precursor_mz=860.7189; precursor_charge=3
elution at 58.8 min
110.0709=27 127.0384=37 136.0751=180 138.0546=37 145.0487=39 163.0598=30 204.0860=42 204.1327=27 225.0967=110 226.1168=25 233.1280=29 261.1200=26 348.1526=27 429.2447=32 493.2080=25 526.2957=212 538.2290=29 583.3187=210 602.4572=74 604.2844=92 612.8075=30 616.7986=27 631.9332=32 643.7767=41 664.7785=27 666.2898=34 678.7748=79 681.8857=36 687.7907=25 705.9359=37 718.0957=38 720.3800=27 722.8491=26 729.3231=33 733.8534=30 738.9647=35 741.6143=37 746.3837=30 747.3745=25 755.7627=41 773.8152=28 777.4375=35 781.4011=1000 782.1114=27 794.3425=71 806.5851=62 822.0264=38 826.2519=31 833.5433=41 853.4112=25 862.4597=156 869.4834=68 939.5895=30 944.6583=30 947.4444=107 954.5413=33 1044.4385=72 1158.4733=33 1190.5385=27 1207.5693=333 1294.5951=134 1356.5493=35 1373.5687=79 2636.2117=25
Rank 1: SHQGQQQSYNQSPYSNYGPPQGK
Est. probability: 99%
Formula: C110H158N34O39
Bonds covered: 14 of 22
Source protein: Interleukin enhancer-binding factor 3 (ILF3, Q12906)
Position in protein: 751-773
Measured neutral mass: 2579.135 Da
Order not fixed by the main ion series: S1-H2, Q3-Q5, S8-Y9, P13-Y14, S15-N16, P20-Q21, G22-K23
Ion assignments: 1207.57 y11 | 526.30 y5 | 583.32 y6 | 136.08 Imm-Y | 1294.60 y12 | 225.10 b2 | 947.44 y9 | 604.28 y11^2+ | 678.77 b12-NH3^2+ | 1373.57 b12 | 1044.44 b9 | 794.34 b7 | 643.78 b11^2+ | 1356.55 b12-NH3 | 666.29 b6 | 1158.47 b10 | 429.24 y4 | 746.38 y7 | 233.13 int(PY-CO) | 538.23 b5 | 348.15 int(SPY) | 110.07 Imm-H | 204.13 y2 | 1190.54 y11-NH3 | 261.12 int(PY) | 226.12 int(PQ)

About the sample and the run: Sample source (organism): Homo sapiens. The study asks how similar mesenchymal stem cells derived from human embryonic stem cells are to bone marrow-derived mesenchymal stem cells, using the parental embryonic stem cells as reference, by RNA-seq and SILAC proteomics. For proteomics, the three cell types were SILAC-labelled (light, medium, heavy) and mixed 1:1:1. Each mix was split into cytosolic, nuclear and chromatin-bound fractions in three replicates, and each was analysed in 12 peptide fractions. The sample: material: cultured cells; method: SILAC triplex (light, medium, heavy), Q Exactive HCD DDA; mixed cell types: embryonic stem cells, embryonic stem cell-derived MSC, bone marrow-derived MSC; extract: nuclear protein fraction; fraction: 11. The spectra were recorded with HCD fragmentation.